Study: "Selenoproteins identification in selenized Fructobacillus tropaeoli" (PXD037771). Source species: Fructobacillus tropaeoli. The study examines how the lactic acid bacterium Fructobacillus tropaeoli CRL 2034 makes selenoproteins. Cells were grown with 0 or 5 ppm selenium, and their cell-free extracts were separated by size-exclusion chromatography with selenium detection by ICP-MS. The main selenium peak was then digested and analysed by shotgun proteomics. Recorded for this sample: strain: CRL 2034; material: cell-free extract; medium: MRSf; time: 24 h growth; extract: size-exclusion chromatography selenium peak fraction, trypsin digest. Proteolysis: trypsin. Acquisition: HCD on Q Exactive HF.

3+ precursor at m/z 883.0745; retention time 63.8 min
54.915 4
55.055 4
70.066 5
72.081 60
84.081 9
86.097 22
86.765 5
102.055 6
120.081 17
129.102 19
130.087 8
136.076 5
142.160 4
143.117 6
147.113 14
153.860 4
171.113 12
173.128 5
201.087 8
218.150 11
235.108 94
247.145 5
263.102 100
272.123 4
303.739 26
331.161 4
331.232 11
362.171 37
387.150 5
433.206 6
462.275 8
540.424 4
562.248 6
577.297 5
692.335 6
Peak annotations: 72.081 imm V, 84.081 imm K-NH3, 86.097 imm L/I, 102.055 imm E, 120.081 imm F, 129.102 y(1)-H2O, 130.087 y(1)-NH3, 136.076 imm Y, 143.117 VA-CO internal, 147.113 y(1), 171.113 VA internal, 201.087 AE internal, 218.150 y(2), 235.108 a(2), 247.145 FV internal, 263.102 b(2), 272.123 AEA internal, 331.161 SDK internal, 331.232 y(3), 362.171 b(3), 387.150 AEAD internal, 433.206 b(4), 462.275 y(4), 562.248 b(5), 577.297 y(5), 692.335 y(6)
Interpretation: DFVAEADAYSDKVEGASSIDDMLAK, 0.90
PTMs: none
Intensity explained: 89%
Protein's organism: Fructobacillus tropaeoli
Precursor neutral mass: 2646.202 Da
Residues whose order the peaks leave open: D1-F2, A6-I19